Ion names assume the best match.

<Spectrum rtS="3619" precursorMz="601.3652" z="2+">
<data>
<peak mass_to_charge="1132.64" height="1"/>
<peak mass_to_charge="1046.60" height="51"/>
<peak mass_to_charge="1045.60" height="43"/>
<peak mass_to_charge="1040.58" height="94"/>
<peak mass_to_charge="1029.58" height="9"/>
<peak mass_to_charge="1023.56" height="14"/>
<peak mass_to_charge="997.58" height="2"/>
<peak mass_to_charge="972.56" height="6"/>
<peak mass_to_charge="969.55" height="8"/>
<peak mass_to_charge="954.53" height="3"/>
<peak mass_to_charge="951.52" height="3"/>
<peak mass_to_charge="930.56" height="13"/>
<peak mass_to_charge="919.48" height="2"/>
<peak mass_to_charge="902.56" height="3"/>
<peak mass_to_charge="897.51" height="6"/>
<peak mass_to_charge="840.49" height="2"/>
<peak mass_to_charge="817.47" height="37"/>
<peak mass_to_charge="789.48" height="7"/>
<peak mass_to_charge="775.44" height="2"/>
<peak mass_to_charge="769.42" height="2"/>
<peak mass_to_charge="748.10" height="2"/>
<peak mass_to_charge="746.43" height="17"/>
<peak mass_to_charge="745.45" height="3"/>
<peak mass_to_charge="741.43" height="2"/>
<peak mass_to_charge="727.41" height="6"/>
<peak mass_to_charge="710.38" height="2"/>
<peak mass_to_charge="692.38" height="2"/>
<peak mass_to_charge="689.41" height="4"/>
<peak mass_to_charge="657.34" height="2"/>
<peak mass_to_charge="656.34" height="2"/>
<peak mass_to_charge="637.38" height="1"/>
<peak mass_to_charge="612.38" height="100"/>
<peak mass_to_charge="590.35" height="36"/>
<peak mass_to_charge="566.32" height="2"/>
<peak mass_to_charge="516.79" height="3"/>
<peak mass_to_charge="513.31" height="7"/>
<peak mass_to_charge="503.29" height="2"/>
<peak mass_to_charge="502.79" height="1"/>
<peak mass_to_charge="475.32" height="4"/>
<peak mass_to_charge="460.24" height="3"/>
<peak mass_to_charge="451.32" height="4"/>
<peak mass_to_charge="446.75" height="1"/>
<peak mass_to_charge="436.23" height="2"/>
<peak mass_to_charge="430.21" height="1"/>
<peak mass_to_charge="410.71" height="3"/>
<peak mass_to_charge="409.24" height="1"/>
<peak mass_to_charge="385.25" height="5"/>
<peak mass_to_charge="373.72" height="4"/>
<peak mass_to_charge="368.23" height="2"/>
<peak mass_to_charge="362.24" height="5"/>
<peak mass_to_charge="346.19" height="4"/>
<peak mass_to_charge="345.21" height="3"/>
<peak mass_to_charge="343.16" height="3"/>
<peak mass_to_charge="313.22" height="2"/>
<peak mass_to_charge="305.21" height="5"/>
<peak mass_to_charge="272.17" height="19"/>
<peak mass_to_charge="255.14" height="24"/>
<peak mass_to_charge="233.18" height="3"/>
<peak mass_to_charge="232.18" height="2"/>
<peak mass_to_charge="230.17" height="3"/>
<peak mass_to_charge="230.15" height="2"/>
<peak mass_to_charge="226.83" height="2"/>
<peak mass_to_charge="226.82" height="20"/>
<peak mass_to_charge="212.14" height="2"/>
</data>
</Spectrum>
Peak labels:
255.14  y2-NH3
272.17  y2
305.21  intact tag
343.16  int DVGA
362.24  b1
368.23  y3-NH3
385.25  y3
475.32  b2
513.31  y5
590.35  b3
612.38  y6
689.41  b4
710.38  y7-NH3
727.41  y7
746.43  b5
789.48  a6
817.47  b6
840.49  y8
902.56  a7
930.56  b7
Top candidate: [TMTpro]-GIDVGAIPR
Reliability: very high
Modified residues: a TMTpro tag on the N-terminus | Formula: C47[13C]7H93N13[15N]2O15 | Monoisotopic mass: 1200.7151 Da | Mass error: +0.6 ppm | Share of listed intensity explained: 48% | Protein's organism: Bdellovibrio bacteriovorus | Residues the ladder does not order: P8-R9

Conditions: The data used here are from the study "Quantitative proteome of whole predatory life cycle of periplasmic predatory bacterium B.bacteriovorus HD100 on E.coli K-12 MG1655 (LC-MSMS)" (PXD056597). Material from Bdellovibrio bacteriovorus HD100 was analysed. Experimental condition: strain: HD100 and K-12 MG1655; material: cell pellet; genotype: wild type; medium: Ca/HEPES buffer. The peptides result from digestion with trypsin. The measurements were made on Orbitrap Fusion Lumos.